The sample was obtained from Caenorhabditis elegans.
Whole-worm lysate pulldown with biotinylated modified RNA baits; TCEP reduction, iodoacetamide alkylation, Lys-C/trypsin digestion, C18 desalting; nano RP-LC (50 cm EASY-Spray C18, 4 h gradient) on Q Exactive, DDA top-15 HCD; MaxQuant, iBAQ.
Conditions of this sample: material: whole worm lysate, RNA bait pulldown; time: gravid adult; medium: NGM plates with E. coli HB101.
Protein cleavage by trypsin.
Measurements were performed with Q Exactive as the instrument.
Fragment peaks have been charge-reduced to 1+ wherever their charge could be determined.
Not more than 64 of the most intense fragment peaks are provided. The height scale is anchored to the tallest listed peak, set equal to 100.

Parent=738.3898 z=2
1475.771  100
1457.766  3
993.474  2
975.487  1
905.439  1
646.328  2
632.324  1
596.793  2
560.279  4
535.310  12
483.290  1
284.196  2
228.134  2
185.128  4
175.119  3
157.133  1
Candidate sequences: {"ALVQAAGSGAN(deam)GRFR": "80%"}
Neutral mass: 1474.765 Da
Ions assigned:
1475.771  100 precursor+
1457.766  3 unknown
993.474  2 y10+
975.487  1 unknown
905.439  1 unknown
646.328  2 y13++
632.324  1 unknown
596.793  2 y12++
560.279  4 unknown
535.310  12 y4+
483.290  1 b5+
284.196  2 b3+
228.134  2 unknown
185.128  4 b2+
175.119  3 y1+
157.133  1 a2+